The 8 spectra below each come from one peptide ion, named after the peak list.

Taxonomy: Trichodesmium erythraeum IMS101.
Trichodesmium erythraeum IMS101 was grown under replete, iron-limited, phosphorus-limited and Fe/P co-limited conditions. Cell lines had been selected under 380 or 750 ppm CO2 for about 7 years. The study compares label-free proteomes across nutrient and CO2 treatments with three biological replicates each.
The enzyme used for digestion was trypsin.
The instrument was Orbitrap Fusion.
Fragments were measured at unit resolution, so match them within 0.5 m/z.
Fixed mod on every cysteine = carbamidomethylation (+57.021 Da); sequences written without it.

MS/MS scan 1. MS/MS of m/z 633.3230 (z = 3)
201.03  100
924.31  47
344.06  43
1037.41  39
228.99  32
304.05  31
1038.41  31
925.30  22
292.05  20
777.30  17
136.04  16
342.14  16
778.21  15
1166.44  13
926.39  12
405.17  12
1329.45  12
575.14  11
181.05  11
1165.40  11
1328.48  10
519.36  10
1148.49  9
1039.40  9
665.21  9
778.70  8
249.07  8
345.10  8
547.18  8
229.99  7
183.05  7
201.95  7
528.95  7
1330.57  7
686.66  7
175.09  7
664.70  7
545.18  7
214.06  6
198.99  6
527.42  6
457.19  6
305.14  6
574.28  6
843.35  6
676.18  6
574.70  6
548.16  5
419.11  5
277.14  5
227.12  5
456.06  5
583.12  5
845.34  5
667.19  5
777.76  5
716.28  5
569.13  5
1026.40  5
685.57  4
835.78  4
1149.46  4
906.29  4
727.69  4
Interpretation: DLDLIYQIFTEKDER, 99%
Modified residues: none
Formula: C85H132N20O29
Share of listed intensity explained: 63%
Neutral mass: 1896.947 Da
Labelled peaks:
201.03  100 <a2>
924.31  47 <y7>
344.06  43 <b3>
1037.41  39 <y8>
228.99  32 <b2>
304.05  31 <y2>
1038.41  31 <y8 iso1>
925.30  22 <y7 iso1>
292.05  20 <unassigned>
777.30  17 <y6>
136.04  16 <Imm-Y>
342.14  16 <unassigned>
778.21  15 <unassigned>
1166.44  13 <unassigned>
926.39  12 <unassigned>
405.17  12 <unassigned>
1329.45  12 <unassigned>
575.14  11 <unassigned>
181.05  11 <unassigned>
1165.40  11 <y9>
1328.48  10 <y10>
519.36  10 <y8++>
1148.49  9 <y9-NH3>
1039.40  9 <unassigned>
665.21  9 <y10++>
778.70  8 <unassigned>
249.07  8 <unassigned>
345.10  8 <unassigned>
547.18  8 <y4>
229.99  7 <unassigned>
183.05  7 <unassigned>
201.95  7 <unassigned>
528.95  7 <unassigned>
1330.57  7 <unassigned>
686.66  7 <unassigned>
175.09  7 <y1>
664.70  7 <unassigned>
545.18  7 <unassigned>
214.06  6 <unassigned>
198.99  6 <unassigned>
527.42  6 <unassigned>
457.19  6 <b4>
305.14  6 <unassigned>
574.28  6 <y9-H2O++>
843.35  6 <b7-H2O>
676.18  6 <y5>
574.70  6 <unassigned>
548.16  5 <unassigned>
419.11  5 <y3>
277.14  5 <unassigned>
227.12  5 <unassigned>
456.06  5 <unassigned>
583.12  5 <y9++>
845.34  5 <unassigned>
667.19  5 <b11-H2O++>
777.76  5 <y12++>
716.28  5 <unassigned>
569.13  5 <unassigned>
1026.40  5 <unassigned>
685.57  4 <unassigned>
835.78  4 <y13++>
1149.46  4 <y9-NH3 iso1>
906.29  4 <y7-H2O>
727.69  4 <unassigned>

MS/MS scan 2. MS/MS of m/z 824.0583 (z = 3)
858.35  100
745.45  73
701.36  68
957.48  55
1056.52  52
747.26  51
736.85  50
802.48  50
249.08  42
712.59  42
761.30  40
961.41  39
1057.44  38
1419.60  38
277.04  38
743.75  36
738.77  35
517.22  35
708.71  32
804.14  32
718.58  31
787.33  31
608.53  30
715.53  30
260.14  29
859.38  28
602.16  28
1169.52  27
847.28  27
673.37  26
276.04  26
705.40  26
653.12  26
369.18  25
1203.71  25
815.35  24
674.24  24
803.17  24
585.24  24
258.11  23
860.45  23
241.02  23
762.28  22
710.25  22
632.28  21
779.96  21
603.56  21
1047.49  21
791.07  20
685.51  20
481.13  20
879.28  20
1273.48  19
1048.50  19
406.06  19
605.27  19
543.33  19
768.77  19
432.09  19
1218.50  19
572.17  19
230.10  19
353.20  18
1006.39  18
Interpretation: EFFQEQEISENQTVEDKEIK, 90%
Modified residues: none
Formula: C107H164N26O41
Share of listed intensity explained: 20%
Neutral mass: 2469.153 Da
Labelled peaks:
858.35  100 <unassigned>
745.45  73 <unassigned>
701.36  68 <unassigned>
957.48  55 <unassigned>
1056.52  52 <unassigned>
747.26  51 <unassigned>
736.85  50 <unassigned>
802.48  50 <unassigned>
249.08  42 <a2>
712.59  42 <unassigned>
761.30  40 <y6>
961.41  39 <y8>
1057.44  38 <unassigned>
1419.60  38 <y12>
277.04  38 <b2>
743.75  36 <unassigned>
738.77  35 <unassigned>
517.22  35 <y4>
708.71  32 <unassigned>
804.14  32 <unassigned>
718.58  31 <unassigned>
787.33  31 <unassigned>
608.53  30 <unassigned>
715.53  30 <unassigned>
260.14  29 <y2>
859.38  28 <unassigned>
602.16  28 <y10++>
1169.52  27 <unassigned>
847.28  27 <unassigned>
673.37  26 <unassigned>
276.04  26 <unassigned>
705.40  26 <unassigned>
653.12  26 <unassigned>
369.18  25 <unassigned>
1203.71  25 <unassigned>
815.35  24 <unassigned>
674.24  24 <unassigned>
803.17  24 <unassigned>
585.24  24 <unassigned>
258.11  23 <unassigned>
860.45  23 <unassigned>
241.02  23 <unassigned>
762.28  22 <y6 iso1>
710.25  22 <y12++>
632.28  21 <y5>
779.96  21 <unassigned>
603.56  21 <unassigned>
1047.49  21 <unassigned>
791.07  20 <unassigned>
685.51  20 <unassigned>
481.13  20 <y8++>
879.28  20 <unassigned>
1273.48  19 <unassigned>
1048.50  19 <unassigned>
406.06  19 <b3-H2O>
605.27  19 <unassigned>
543.33  19 <unassigned>
768.77  19 <unassigned>
432.09  19 <unassigned>
1218.50  19 <unassigned>
572.17  19 <unassigned>
230.10  19 <unassigned>
353.20  18 <unassigned>
1006.39  18 <unassigned>

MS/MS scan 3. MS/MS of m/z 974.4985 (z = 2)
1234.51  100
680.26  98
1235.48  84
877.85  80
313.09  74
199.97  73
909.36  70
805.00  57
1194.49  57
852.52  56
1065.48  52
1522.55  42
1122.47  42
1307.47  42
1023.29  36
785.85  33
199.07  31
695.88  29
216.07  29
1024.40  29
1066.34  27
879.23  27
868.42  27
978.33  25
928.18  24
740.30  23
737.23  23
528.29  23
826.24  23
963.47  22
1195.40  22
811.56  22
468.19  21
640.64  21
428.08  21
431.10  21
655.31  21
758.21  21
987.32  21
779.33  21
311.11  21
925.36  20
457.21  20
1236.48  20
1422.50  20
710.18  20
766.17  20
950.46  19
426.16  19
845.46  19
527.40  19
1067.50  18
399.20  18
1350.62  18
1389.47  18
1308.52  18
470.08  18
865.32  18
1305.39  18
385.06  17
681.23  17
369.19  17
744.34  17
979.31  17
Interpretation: LTNVVADIVNNDPDVHGR, 99%
Modified residues: none
Formula: C82H134N26O29
Share of listed intensity explained: 21%
Neutral mass: 1946.982 Da
Labelled peaks:
1234.51  100 <unassigned>
680.26  98 <y6>
1235.48  84 <unassigned>
877.85  80 <unassigned>
313.09  74 <unassigned>
199.97  73 <unassigned>
909.36  70 <y8>
805.00  57 <unassigned>
1194.49  57 <unassigned>
852.52  56 <unassigned>
1065.48  52 <unassigned>
1522.55  42 <unassigned>
1122.47  42 <y10>
1307.47  42 <unassigned>
1023.29  36 <y9>
785.85  33 <unassigned>
199.07  31 <unassigned>
695.88  29 <unassigned>
216.07  29 <unassigned>
1024.40  29 <y9 iso1>
1066.34  27 <unassigned>
879.23  27 <unassigned>
868.42  27 <unassigned>
978.33  25 <unassigned>
928.18  24 <unassigned>
740.30  23 <unassigned>
737.23  23 <unassigned>
528.29  23 <unassigned>
826.24  23 <unassigned>
963.47  22 <unassigned>
1195.40  22 <unassigned>
811.56  22 <unassigned>
468.19  21 <y4>
640.64  21 <unassigned>
428.08  21 <b4>
431.10  21 <unassigned>
655.31  21 <unassigned>
758.21  21 <unassigned>
987.32  21 <unassigned>
779.33  21 <unassigned>
311.11  21 <b3-H2O>
925.36  20 <b9>
457.21  20 <unassigned>
1236.48  20 <unassigned>
1422.50  20 <unassigned>
710.18  20 <unassigned>
766.17  20 <unassigned>
950.46  19 <unassigned>
426.16  19 <unassigned>
845.46  19 <unassigned>
527.40  19 <b5>
1067.50  18 <unassigned>
399.20  18 <unassigned>
1350.62  18 <y12>
1389.47  18 <unassigned>
1308.52  18 <unassigned>
470.08  18 <unassigned>
865.32  18 <unassigned>
1305.39  18 <unassigned>
385.06  17 <unassigned>
681.23  17 <y6 iso1>
369.19  17 <y3>
744.34  17 <unassigned>
979.31  17 <unassigned>

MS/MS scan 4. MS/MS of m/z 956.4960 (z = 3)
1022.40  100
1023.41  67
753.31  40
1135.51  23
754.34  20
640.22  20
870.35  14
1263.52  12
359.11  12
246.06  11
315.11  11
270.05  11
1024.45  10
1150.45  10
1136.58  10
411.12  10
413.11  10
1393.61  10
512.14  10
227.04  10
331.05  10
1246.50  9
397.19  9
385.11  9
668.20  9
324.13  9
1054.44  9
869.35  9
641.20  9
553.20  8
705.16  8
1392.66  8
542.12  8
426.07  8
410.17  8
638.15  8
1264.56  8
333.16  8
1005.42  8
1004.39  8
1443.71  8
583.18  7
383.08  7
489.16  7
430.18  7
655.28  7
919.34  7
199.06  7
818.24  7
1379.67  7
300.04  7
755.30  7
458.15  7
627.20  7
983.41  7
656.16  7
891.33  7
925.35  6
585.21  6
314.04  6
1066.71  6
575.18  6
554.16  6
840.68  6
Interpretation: GMGLVSQVFNESILEQLPGDIGIGHTR, 99%
Modified residues: none
Formula: C125H203N35O40S
Share of listed intensity explained: 57%
Neutral mass: 2866.466 Da
Labelled peaks:
1022.40  100 <y10>
1023.41  67 <y10 iso1>
753.31  40 <y7>
1135.51  23 <y11>
754.34  20 <y7 iso1>
640.22  20 <y6>
870.35  14 <unassigned>
1263.52  12 <y12>
359.11  12 <b4>
246.06  11 <b3>
315.11  11 <unassigned>
270.05  11 <unassigned>
1024.45  10 <unassigned>
1150.45  10 <unassigned>
1136.58  10 <y11 iso1>
411.12  10 <unassigned>
413.11  10 <y3>
1393.61  10 <unassigned>
512.14  10 <y10++>
227.04  10 <unassigned>
331.05  10 <a4>
1246.50  9 <unassigned>
397.19  9 <unassigned>
385.11  9 <unassigned>
668.20  9 <unassigned>
324.13  9 <unassigned>
1054.44  9 <unassigned>
869.35  9 <unassigned>
641.20  9 <y6 iso1>
553.20  8 <unassigned>
705.16  8 <unassigned>
1392.66  8 <y13>
542.12  8 <unassigned>
426.07  8 <unassigned>
410.17  8 <unassigned>
638.15  8 <unassigned>
1264.56  8 <y12 iso1>
333.16  8 <unassigned>
1005.42  8 <unassigned>
1004.39  8 <y10-H2O>
1443.71  8 <unassigned>
583.18  7 <y5>
383.08  7 <unassigned>
489.16  7 <unassigned>
430.18  7 <a5>
655.28  7 <b7-H2O>
919.34  7 <b9>
199.06  7 <unassigned>
818.24  7 <unassigned>
1379.67  7 <unassigned>
300.04  7 <unassigned>
755.30  7 <unassigned>
458.15  7 <b5>
627.20  7 <unassigned>
983.41  7 <unassigned>
656.16  7 <unassigned>
891.33  7 <a9>
925.35  6 <y9>
585.21  6 <unassigned>
314.04  6 <unassigned>
1066.71  6 <unassigned>
575.18  6 <unassigned>
554.16  6 <unassigned>
840.68  6 <unassigned>

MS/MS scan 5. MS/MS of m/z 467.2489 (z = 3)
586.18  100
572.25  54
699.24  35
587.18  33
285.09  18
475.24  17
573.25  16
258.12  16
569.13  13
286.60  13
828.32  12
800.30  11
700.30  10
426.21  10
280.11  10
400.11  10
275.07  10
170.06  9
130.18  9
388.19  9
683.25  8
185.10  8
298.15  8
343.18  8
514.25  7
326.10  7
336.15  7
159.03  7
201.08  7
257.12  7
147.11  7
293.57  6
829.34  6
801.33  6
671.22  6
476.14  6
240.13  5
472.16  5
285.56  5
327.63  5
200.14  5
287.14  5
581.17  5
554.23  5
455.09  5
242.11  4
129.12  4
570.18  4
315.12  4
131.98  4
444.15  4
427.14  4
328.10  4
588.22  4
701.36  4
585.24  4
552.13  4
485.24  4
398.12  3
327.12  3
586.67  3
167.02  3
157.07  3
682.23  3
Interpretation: WRQDLEPSLQK, 99%
Modified residues: none
Formula: C62H98N18O19
Share of listed intensity explained: 56%
Neutral mass: 1398.725 Da
Labelled peaks:
586.18  100 <b4>
572.25  54 <y5>
699.24  35 <b5>
587.18  33 <unassigned>
285.09  18 <unassigned>
475.24  17 <y4>
573.25  16 <y5 iso1>
258.12  16 <y2-NH3>
569.13  13 <b4-NH3>
286.60  13 <y5++>
828.32  12 <b6>
800.30  11 <unassigned>
700.30  10 <b5 iso1>
426.21  10 <unassigned>
280.11  10 <unassigned>
400.11  10 <unassigned>
275.07  10 <y2>
170.06  9 <unassigned>
130.18  9 <unassigned>
388.19  9 <y3>
683.25  8 <unassigned>
185.10  8 <unassigned>
298.15  8 <unassigned>
343.18  8 <b2>
514.25  7 <unassigned>
326.10  7 <b2-NH3>
336.15  7 <unassigned>
159.03  7 <unassigned>
201.08  7 <unassigned>
257.12  7 <y2-H2O>
147.11  7 <y1>
293.57  6 <b4++>
829.34  6 <b6 iso1>
801.33  6 <unassigned>
671.22  6 <unassigned>
476.14  6 <y4 iso1>
240.13  5 <unassigned>
472.16  5 <unassigned>
285.56  5 <unassigned>
327.63  5 <unassigned>
200.14  5 <unassigned>
287.14  5 <unassigned>
581.17  5 <unassigned>
554.23  5 <unassigned>
455.09  5 <unassigned>
242.11  4 <unassigned>
129.12  4 <unassigned>
570.18  4 <b4-NH3 iso1>
315.12  4 <a2>
131.98  4 <unassigned>
444.15  4 <unassigned>
427.14  4 <unassigned>
328.10  4 <unassigned>
588.22  4 <unassigned>
701.36  4 <unassigned>
585.24  4 <unassigned>
552.13  4 <unassigned>
485.24  4 <unassigned>
398.12  3 <unassigned>
327.12  3 <unassigned>
586.67  3 <unassigned>
167.02  3 <unassigned>
157.07  3 <unassigned>
682.23  3 <unassigned>

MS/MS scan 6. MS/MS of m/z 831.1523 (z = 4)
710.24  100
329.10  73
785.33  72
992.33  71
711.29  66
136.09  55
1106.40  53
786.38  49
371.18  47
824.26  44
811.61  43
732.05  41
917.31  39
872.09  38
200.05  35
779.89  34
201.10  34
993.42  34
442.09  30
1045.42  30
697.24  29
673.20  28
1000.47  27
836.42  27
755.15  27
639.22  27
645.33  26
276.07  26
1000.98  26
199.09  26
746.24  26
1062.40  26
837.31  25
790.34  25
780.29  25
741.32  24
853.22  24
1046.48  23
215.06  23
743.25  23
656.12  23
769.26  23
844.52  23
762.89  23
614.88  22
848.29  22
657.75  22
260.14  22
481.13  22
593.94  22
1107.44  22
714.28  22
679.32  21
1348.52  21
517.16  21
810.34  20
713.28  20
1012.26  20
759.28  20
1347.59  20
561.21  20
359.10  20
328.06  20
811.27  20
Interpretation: AQEIVDLSSNGYYMLQQFQNPANPEIHSK, 90%
Modified residues: none
Formula: C146H221N39O48S
Share of listed intensity explained: 34%
Neutral mass: 3320.580 Da
Labelled peaks:
710.24  100 <y6>
329.10  73 <b3>
785.33  72 <unassigned>
992.33  71 <y9>
711.29  66 <unassigned>
136.09  55 <Imm-Y>
1106.40  53 <y10>
786.38  49 <unassigned>
371.18  47 <y3>
824.26  44 <y7>
811.61  43 <unassigned>
732.05  41 <unassigned>
917.31  39 <unassigned>
872.09  38 <unassigned>
200.05  35 <b2>
779.89  34 <unassigned>
201.10  34 <unassigned>
993.42  34 <y9 iso1>
442.09  30 <b4>
1045.42  30 <unassigned>
697.24  29 <unassigned>
673.20  28 <unassigned>
1000.47  27 <unassigned>
836.42  27 <unassigned>
755.15  27 <unassigned>
639.22  27 <b6-NH3 or b12++>
645.33  26 <unassigned>
276.07  26 <unassigned>
1000.98  26 <unassigned>
199.09  26 <unassigned>
746.24  26 <unassigned>
1062.40  26 <unassigned>
837.31  25 <unassigned>
790.34  25 <unassigned>
780.29  25 <unassigned>
741.32  24 <a7>
853.22  24 <unassigned>
1046.48  23 <unassigned>
215.06  23 <unassigned>
743.25  23 <unassigned>
656.12  23 <b6>
769.26  23 <b7>
844.52  23 <unassigned>
762.89  23 <unassigned>
614.88  22 <unassigned>
848.29  22 <unassigned>
657.75  22 <unassigned>
260.14  22 <unassigned>
481.13  22 <unassigned>
593.94  22 <unassigned>
1107.44  22 <y10 iso1>
714.28  22 <unassigned>
679.32  21 <unassigned>
1348.52  21 <unassigned>
517.16  21 <unassigned>
810.34  20 <y14-H2O++>
713.28  20 <unassigned>
1012.26  20 <unassigned>
759.28  20 <unassigned>
1347.59  20 <unassigned>
561.21  20 <unassigned>
359.10  20 <unassigned>
328.06  20 <unassigned>
811.27  20 <unassigned>

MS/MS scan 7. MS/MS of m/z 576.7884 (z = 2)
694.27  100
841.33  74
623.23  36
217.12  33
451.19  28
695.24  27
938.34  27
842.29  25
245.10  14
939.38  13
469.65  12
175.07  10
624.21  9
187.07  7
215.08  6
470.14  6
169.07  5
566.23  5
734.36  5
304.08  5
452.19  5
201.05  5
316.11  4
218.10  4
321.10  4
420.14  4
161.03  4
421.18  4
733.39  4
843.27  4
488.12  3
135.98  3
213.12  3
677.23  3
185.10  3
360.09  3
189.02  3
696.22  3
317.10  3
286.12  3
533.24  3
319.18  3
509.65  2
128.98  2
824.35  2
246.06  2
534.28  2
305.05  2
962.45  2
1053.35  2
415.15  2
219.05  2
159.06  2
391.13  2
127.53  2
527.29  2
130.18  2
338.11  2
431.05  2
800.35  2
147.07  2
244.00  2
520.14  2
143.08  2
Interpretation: VDPFAGDLYR, 99%
Modified residues: none
Formula: C53H77N13O16
Share of listed intensity explained: 70%
Neutral mass: 1151.562 Da
Labelled peaks:
694.27  100 <y6>
841.33  74 <y7>
623.23  36 <y5>
217.12  33 <unassigned>
451.19  28 <y3>
695.24  27 <y6 iso1>
938.34  27 <y8>
842.29  25 <y7 iso1>
245.10  14 <unassigned>
939.38  13 <y8 iso1>
469.65  12 <y8++>
175.07  10 <y1>
624.21  9 <y5 iso1>
187.07  7 <a2>
215.08  6 <b2>
470.14  6 <unassigned>
169.07  5 <unassigned>
566.23  5 <y4>
734.36  5 <unassigned>
304.08  5 <unassigned>
452.19  5 <y3 iso1>
201.05  5 <unassigned>
316.11  4 <unassigned>
218.10  4 <unassigned>
321.10  4 <y2-NH3>
420.14  4 <unassigned>
161.03  4 <unassigned>
421.18  4 <unassigned>
733.39  4 <unassigned>
843.27  4 <unassigned>
488.12  3 <unassigned>
135.98  3 <Imm-Y>
213.12  3 <unassigned>
677.23  3 <y6-NH3>
185.10  3 <unassigned>
360.09  3 <unassigned>
189.02  3 <unassigned>
696.22  3 <unassigned>
317.10  3 <unassigned>
286.12  3 <unassigned>
533.24  3 <unassigned>
319.18  3 <unassigned>
509.65  2 <unassigned>
128.98  2 <unassigned>
824.35  2 <y7-NH3>
246.06  2 <unassigned>
534.28  2 <unassigned>
305.05  2 <unassigned>
962.45  2 <unassigned>
1053.35  2 <unassigned>
415.15  2 <unassigned>
219.05  2 <unassigned>
159.06  2 <unassigned>
391.13  2 <unassigned>
127.53  2 <unassigned>
527.29  2 <unassigned>
130.18  2 <unassigned>
338.11  2 <y2>
431.05  2 <unassigned>
800.35  2 <unassigned>
147.07  2 <unassigned>
244.00  2 <unassigned>
520.14  2 <unassigned>
143.08  2 <unassigned>

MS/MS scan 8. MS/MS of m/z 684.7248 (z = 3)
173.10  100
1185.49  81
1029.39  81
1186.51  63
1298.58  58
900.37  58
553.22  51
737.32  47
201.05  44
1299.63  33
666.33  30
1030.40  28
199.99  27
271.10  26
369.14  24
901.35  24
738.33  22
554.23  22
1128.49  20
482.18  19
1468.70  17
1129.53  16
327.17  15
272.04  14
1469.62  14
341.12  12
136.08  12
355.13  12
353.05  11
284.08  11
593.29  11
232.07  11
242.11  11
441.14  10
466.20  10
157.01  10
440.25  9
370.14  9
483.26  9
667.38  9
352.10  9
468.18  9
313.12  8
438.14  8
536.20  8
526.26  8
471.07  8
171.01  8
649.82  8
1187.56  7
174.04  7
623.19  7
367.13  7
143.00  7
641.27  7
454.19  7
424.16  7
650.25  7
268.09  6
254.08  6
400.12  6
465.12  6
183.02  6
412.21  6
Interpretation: TVAQALGILGVEYAIALHGR, 99%
Modified residues: none
Formula: C93H154N26O26
Share of listed intensity explained: 77%
Neutral mass: 2051.153 Da
Labelled peaks:
173.10  100 <a2>
1185.49  81 <y11>
1029.39  81 <y9>
1186.51  63 <y11 iso1>
1298.58  58 <y12>
900.37  58 <y8>
553.22  51 <y5>
737.32  47 <y7>
201.05  44 <b2>
1299.63  33 <y12 iso1>
666.33  30 <y6>
1030.40  28 <y9 iso1>
199.99  27 <unassigned>
271.10  26 <unassigned>
369.14  24 <y3 or y7++>
901.35  24 <y8 iso1>
738.33  22 <y7 iso1>
554.23  22 <y5 iso1>
1128.49  20 <y10>
482.18  19 <y4>
1468.70  17 <y14>
1129.53  16 <y10 iso1>
327.17  15 <unassigned>
272.04  14 <unassigned>
1469.62  14 <y14 iso1>
341.12  12 <unassigned>
136.08  12 <Imm-Y>
355.13  12 <unassigned>
353.05  11 <unassigned>
284.08  11 <unassigned>
593.29  11 <y11++>
232.07  11 <y2>
242.11  11 <unassigned>
441.14  10 <unassigned>
466.20  10 <unassigned>
157.01  10 <y1-H2O>
440.25  9 <unassigned>
370.14  9 <unassigned>
483.26  9 <unassigned>
667.38  9 <y6 iso1>
352.10  9 <y3-NH3>
468.18  9 <unassigned>
313.12  8 <unassigned>
438.14  8 <unassigned>
536.20  8 <y5-NH3>
526.26  8 <unassigned>
471.07  8 <b5>
171.01  8 <unassigned>
649.82  8 <unassigned>
1187.56  7 <unassigned>
174.04  7 <unassigned>
623.19  7 <b7-H2O>
367.13  7 <unassigned>
143.00  7 <unassigned>
641.27  7 <b7>
454.19  7 <unassigned>
424.16  7 <unassigned>
650.25  7 <unassigned>
268.09  6 <unassigned>
254.08  6 <b3-H2O>
400.12  6 <b4>
465.12  6 <y4-NH3>
183.02  6 <b2-H2O>
412.21  6 <unassigned>